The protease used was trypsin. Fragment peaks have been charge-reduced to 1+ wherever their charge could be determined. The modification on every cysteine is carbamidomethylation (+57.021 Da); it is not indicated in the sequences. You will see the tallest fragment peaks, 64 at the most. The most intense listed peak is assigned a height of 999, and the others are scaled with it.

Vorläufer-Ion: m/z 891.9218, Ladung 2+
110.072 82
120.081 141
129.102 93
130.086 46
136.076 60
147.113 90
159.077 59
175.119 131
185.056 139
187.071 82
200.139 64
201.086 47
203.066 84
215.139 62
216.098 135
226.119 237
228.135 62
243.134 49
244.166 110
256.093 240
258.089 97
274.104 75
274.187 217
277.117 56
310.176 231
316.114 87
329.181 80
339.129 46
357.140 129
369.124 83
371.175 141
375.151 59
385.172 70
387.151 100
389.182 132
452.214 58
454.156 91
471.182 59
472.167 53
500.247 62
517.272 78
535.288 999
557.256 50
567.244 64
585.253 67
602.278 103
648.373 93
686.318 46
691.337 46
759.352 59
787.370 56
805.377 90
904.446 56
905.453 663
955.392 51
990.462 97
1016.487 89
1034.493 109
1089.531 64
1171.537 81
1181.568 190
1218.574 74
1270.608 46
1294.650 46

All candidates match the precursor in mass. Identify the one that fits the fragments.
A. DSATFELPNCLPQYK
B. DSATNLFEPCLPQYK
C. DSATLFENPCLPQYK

Answer: B
Matching b and y ions: 7 for A, 12 for B and 8 for C.

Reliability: very strong
Peak annotations: y(1) +K 147.113; y(2) +Y 310.176; y(4) +PQ 535.288; y(5) +L 648.373; y(7) +PC 905.453; y(8) +E 1034.493; y(9) +F 1181.568; y(10) +L 1294.650; b(2) +DS 203.066; b(3) +A 274.104; b(4) +T 375.151; b(6) +NL 602.278; y(1)-H2O 129.102; y(1)-NH3 130.086; y(8)-H2O 1016.487; b(2)-H2O 185.056; b(3)-H2O 256.093; b(4)-H2O 357.140; b(5)-H2O 471.182; b(5)-NH3 472.167; b(6)-NH3 585.253; internal SA 159.077; internal NL-CO 200.139; internal TN 216.098; internal PQ 226.119; internal NL 228.135; internal PC 258.089; internal FE 277.117; internal TNL 329.181; internal PCL 371.175; internal PQY 389.182; internal PCLPQY 759.352; immonium F 120.081; immonium Y 136.076